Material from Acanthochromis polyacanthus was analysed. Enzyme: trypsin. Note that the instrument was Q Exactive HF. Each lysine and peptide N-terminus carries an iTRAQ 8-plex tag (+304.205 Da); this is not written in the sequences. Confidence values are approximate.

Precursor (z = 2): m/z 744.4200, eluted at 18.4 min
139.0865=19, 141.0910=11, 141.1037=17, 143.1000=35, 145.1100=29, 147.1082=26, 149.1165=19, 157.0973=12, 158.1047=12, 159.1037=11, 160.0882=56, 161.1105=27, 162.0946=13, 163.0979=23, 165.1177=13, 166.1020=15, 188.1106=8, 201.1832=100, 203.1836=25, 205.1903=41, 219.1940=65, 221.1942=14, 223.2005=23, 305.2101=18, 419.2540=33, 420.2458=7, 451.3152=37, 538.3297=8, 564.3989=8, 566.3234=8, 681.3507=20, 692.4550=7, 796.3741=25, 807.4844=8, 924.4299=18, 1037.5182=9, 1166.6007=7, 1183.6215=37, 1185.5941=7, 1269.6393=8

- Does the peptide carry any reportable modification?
  Negative.

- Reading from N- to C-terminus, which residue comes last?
  K, that is, lysine.

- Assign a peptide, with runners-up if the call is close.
  NFDDQLK
Reliability: very strong

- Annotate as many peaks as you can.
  {"cleaved tag": 305.2101, "b1": 419.2540, "y1": 451.3152, "a2": 538.3297, "y2": 564.3989, "b2": 566.3234, "b3": 681.3507, "y3": 692.4550, "b4": 796.3741, "y4": 807.4844, "b5": 924.4299, "b6": 1037.5182}

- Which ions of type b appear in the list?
  b1, b2, b3, b4, b5 and b6.

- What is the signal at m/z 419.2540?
  Peak at m/z 419.2540, assigned b1: the first residue (N), charge 1+.